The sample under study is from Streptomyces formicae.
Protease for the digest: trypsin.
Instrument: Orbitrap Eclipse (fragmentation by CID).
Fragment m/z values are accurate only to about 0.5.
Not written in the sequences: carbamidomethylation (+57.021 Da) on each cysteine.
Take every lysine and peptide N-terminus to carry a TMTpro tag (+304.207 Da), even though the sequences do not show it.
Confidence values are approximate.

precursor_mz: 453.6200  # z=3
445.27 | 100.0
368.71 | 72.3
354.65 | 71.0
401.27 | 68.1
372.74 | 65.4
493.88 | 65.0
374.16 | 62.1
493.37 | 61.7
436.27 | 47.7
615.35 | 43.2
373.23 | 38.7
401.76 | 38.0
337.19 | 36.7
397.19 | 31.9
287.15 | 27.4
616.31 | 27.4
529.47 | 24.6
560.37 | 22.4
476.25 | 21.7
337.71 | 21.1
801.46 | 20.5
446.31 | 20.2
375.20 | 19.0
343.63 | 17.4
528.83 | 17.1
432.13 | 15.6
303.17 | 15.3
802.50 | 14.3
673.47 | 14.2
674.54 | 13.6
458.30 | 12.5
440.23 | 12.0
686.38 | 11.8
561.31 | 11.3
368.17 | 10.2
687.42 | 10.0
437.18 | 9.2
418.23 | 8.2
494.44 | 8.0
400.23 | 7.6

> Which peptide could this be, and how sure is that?
AALLAGLAAQR
ID confidence: confident

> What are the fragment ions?
303.17 y2 +QR | 374.16 y3 +A | 445.27 y4 +A | 615.35 y6 +GL | 686.38 y7 +A | 343.63 y7++ | 400.23 y8++ +L | 560.37 b3 +AAL | 673.47 b4 +L | 372.74 b5++ +A | 801.46 b6 +G | 401.27 b6++ | 493.37 b8++ +LA | 528.83 b9++ +A | 375.20 y3 M+1 | 446.31 y4 M+1

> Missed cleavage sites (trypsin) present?
None.